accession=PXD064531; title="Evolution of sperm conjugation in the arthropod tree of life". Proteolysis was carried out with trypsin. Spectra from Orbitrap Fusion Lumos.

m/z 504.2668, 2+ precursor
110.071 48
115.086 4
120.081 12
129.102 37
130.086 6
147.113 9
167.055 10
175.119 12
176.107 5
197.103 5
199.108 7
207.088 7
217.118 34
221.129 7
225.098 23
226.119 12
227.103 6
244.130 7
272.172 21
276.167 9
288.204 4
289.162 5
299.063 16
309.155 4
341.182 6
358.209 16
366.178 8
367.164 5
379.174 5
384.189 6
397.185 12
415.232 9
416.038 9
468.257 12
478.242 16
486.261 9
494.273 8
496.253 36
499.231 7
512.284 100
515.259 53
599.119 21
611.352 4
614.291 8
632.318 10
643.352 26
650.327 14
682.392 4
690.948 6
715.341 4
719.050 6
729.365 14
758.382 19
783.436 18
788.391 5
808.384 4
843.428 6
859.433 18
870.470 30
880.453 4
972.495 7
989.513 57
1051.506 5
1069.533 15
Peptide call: HSTAVPGPNK, confident
Theoretical neutral mass: 1006.5196 Da
Mass error: -0.5 ppm
Bond coverage: 8 of 9
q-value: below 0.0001
Protein: Uncharacterized protein (g.16211, A0A1B6GUT6)
Position in protein: 118-127
Residues the ladder does not order: P8-N9
Marked peaks: 512.28 [y5], 110.07 [imm. H], 129.10 [y1-H2O], 496.25 [b5], 870.47 [y9], 225.10 [b2], 783.44 [y8], 358.21 [y3], 478.24 [b5-H2O], 729.37 [b8-H2O], 650.33 [b7], 468.26 [a5], 397.19 [b4], 632.32 [b7-H2O], 415.23 [y4], 147.11 [y1], 366.18 [internal PGPN], 244.13 [y2-NH3], 207.09 [b2-H2O], 341.18 [y3-NH3], 130.09 [y1-NH3], 379.17 [b4-H2O], 197.10 [a2], 682.39 [y7], 611.35 [y6]